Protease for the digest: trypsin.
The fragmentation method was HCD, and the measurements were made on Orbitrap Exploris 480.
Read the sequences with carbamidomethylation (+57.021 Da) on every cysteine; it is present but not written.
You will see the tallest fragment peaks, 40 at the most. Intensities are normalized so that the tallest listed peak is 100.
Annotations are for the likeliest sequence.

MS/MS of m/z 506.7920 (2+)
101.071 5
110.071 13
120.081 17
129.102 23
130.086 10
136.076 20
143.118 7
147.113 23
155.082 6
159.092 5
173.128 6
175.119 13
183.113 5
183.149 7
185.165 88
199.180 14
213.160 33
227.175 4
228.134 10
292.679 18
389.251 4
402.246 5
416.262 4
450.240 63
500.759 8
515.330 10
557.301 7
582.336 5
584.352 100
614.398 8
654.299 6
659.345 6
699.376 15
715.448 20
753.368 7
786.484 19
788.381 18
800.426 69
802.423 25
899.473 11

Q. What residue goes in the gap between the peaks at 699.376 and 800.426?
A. The two peaks differ by 101.050; this matches threonine (T), residue mass 101.048.

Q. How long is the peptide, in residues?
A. 10 amino acid residues.

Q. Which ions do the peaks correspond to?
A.
mz,ion
175.119,y1
416.262,y4
584.352,y6
292.679,y6²⁺
699.376,y7
800.426,y8
213.160,b2
185.165,a2

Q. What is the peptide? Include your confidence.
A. {"VITDPAALGR": 0.99}
Further peaks fit a co-eluting peptide: GAVATVLVQR [z=2] - b3 228.134, y3 402.246, y4 515.330, y5 614.398, y6 715.448, y7 786.484